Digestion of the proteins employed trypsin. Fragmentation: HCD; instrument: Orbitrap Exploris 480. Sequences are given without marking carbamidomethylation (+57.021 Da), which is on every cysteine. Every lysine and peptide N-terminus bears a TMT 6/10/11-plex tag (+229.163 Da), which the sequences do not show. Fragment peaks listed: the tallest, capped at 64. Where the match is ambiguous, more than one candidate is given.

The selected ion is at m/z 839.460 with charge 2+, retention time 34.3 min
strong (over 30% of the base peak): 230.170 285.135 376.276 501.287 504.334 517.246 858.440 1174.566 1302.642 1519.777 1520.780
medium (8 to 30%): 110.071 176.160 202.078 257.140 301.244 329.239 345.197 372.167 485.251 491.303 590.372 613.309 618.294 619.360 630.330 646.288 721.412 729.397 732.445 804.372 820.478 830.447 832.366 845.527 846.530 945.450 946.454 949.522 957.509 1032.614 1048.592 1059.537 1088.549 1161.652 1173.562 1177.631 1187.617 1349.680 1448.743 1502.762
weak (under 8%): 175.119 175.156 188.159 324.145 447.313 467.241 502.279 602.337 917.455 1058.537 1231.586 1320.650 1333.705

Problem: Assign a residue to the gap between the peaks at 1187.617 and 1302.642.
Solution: The peaks are 115.025 apart, matching aspartate (D) with residue mass 115.027.

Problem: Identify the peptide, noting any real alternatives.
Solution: VGDEVEVMVDK (high, 99%)

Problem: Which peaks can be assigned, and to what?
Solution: 230.170 = cleaved tag, 301.244 = a1, 329.239 = b1, 376.276 = y1, 491.303 = y2, 501.287 = b3, 590.372 = y3, 602.337 = a4, 630.330 = b4, 721.412 = y4, 729.397 = b5, 820.478 = y5, 830.447 = precursor-H2O++, 858.440 = b6, 949.522 = y6, 957.509 = b7, 1048.592 = y7, 1088.549 = b8, 1177.631 = y8, 1187.617 = b9, 1302.642 = b10, 1349.680 = y10

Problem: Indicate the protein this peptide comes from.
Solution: Small ribosomal subunit protein bS1 (EG352_22115, A0A1Z3VXW2, Chryseobacterium indologenes), residues 95 to 105 (not unique: other genes encoding it, 2).

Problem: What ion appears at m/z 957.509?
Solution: m/z 957.509 is identified as b7, representing the first 7 residues (VGDEVEV), charge 1+.

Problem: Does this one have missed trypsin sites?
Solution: No.

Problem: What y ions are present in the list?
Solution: y1, y2, y3, y4, y5, y6, y7, y8 and y10.